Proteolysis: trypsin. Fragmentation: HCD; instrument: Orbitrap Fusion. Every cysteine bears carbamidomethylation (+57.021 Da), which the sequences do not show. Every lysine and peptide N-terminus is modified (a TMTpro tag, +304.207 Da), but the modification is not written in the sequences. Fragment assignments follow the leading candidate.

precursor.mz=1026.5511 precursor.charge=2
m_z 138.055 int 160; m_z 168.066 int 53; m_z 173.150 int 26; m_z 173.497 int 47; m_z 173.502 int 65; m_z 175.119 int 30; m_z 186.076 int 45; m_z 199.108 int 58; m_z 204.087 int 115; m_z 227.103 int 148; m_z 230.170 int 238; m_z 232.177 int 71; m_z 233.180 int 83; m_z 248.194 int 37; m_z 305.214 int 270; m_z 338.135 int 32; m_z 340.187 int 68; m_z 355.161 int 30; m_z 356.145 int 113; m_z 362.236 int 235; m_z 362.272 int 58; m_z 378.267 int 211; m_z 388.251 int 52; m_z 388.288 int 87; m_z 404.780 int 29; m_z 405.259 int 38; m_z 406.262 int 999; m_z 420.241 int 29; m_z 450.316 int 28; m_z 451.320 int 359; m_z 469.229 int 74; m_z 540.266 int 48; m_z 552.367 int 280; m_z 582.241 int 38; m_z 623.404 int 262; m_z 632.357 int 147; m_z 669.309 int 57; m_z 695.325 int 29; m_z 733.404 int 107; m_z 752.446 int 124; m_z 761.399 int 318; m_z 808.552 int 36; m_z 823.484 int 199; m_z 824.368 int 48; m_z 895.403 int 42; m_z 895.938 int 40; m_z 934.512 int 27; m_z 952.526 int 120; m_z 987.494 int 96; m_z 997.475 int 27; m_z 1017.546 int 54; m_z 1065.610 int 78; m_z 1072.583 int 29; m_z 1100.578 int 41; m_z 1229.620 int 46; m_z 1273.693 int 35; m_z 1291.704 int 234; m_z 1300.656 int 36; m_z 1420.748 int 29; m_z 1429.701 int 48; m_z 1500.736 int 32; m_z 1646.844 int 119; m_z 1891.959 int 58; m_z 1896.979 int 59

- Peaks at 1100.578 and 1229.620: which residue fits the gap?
  Gap 129.042: glutamate (E), residue mass 129.043.

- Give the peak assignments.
  y1+ +K 451.320; y2+ +T 552.367; y3+ +A 623.404; y4+ +E 752.446; y5+ +A 823.484; y6+ +E 952.526; y7+ +L 1065.610; y9+ +PE 1291.704; y10+ +E 1420.748; y12+ +PE 1646.844; b1+ +T 406.262; b3+ +PE 632.357; b4+ +E 761.399; b6+ +PE 987.494; b7+ +L 1100.578; b8+ +E 1229.620; b9+ +A 1300.656; b10+ +E 1429.701; b11+ +A 1500.736; y6-H2O+ 934.512; y9-H2O+ 1273.693; a1+ 378.267; a4+ 733.404; a7+ 1072.583; precursor-H2O++ 1017.546; internal PE-CO 199.108; internal PE 227.103; internal PEE-H2O 338.135; internal PEL 340.187; internal PEE 356.145; internal EPEL 469.229; internal PELEA 540.266; internal PEEPE 582.241; internal PELEAE 669.309; internal PEEPEL 695.325; cleaved tag 305.214

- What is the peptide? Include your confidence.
  #1 TPEEPELEAEATK (0.99)

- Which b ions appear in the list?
  b1, b3, b4, b6, b7, b8, b9, b10 and b11.